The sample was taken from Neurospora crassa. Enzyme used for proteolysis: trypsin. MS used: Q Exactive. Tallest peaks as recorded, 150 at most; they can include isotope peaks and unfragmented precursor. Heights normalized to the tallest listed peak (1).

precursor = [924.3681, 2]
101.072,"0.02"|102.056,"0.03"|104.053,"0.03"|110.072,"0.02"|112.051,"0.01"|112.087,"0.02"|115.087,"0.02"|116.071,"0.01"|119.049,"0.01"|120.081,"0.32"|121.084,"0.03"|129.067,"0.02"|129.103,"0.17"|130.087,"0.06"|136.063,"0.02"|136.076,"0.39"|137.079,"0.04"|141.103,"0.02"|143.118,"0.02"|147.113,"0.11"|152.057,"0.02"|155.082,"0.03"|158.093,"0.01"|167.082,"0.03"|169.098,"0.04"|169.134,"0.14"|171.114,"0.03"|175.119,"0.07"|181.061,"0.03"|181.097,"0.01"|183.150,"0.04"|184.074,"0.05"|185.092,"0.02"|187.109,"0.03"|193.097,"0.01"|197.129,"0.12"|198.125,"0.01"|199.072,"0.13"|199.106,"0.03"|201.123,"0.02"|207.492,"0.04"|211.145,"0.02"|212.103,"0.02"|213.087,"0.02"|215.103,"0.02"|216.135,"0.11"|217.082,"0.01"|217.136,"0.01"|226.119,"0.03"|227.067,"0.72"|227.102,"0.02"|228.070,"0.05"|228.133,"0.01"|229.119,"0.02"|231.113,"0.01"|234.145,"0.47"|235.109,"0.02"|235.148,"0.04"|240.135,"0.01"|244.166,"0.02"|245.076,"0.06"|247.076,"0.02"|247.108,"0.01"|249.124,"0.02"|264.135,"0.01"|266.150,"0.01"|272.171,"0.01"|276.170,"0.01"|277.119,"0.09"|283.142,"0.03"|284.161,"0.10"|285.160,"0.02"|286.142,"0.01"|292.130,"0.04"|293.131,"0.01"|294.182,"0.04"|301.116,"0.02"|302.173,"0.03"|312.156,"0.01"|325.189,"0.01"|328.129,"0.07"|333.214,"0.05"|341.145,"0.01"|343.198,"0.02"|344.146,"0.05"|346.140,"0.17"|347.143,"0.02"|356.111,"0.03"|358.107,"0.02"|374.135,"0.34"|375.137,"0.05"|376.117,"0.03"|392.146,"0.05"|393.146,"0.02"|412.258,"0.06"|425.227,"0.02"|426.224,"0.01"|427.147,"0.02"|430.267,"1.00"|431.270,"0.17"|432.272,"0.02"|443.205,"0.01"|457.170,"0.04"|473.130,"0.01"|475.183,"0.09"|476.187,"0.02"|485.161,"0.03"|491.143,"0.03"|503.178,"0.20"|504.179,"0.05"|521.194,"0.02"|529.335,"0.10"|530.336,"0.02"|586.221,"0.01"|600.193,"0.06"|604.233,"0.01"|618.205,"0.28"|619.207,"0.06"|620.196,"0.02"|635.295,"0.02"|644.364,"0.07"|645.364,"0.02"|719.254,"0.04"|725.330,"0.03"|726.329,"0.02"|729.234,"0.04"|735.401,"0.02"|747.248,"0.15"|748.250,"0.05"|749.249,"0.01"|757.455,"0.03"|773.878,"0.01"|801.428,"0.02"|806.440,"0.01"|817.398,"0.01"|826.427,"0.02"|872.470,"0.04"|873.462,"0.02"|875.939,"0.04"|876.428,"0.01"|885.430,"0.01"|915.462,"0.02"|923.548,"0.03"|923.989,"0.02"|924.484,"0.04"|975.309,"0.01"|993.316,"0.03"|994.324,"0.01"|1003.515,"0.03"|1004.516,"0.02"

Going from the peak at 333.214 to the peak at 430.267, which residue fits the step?
It works out to 97.053, which fits proline (P) (residue mass 97.053).

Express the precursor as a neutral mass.
1846.722 Da = 2 × (m/z − 1.00728).

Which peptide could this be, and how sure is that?
[Acetyl]-S[Phospho]DFEDEMDIDVPVSK
Probability correct: 99%

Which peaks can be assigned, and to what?
y1 147.11; y2 234.15; y3 333.21; y4 430.27; y5 529.34; y6 644.36; y8 872.47; y9 1003.52; y1-H2O 129.10; y1-NH3 130.09; y2-H2O 216.14; y4-H2O 412.26; b2-H3PO4 227.07; b3-H3PO4 374.14; b4-H3PO4 503.18; b5-H3PO4 618.21; b6-H3PO4 747.25; b8-H3PO4 993.32; VS-H2O internal 169.10; VP-CO internal 169.13; VS internal 187.11; VP internal 197.13; DI-CO internal 201.12; DV internal 215.10; ED-CO internal 217.08; DI internal 229.12; ED internal 245.08; MD internal 247.08; FE-CO internal 249.12; PVS-H2O internal 266.15; FE internal 277.12; PVS internal 284.16; DVP internal 312.16; DID internal 344.15; DEM-H2O internal 358.11; DEM internal 376.12; DFE internal 392.15; MDID internal 475.18; DEMD internal 491.14; immonium E 102.06; immonium M 104.05; immonium F 120.08; immonium F iso1 121.08; y2-H2O iso1 217.14; b2-H3PO4 iso1 228.07; y2 iso1 235.15; b3-H3PO4 iso1 375.14; DFE internal iso1 393.15; y4 iso1 431.27; y4 iso2 432.27; MDID internal iso1 476.19; b4-H3PO4 iso1 504.18; y5 iso1 530.34; b5-H3PO4 iso1 619.21; y6 iso1 645.36; b6-H3PO4 iso1 748.25; b6-H3PO4 iso2 749.25; b8-H3PO4 iso1 994.32; y9 iso1 1004.52

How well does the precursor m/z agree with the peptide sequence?
Taking 924.3683 as the calculated m/z, the error equals -0.2 ppm.

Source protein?
Replication factor C subunit 3 (NCU08427, Q1K8P6), residues 2 to 16.

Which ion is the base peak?
m/z 430.267 is due to y4, that is, the last 4 residues (PVSK), charge 1+.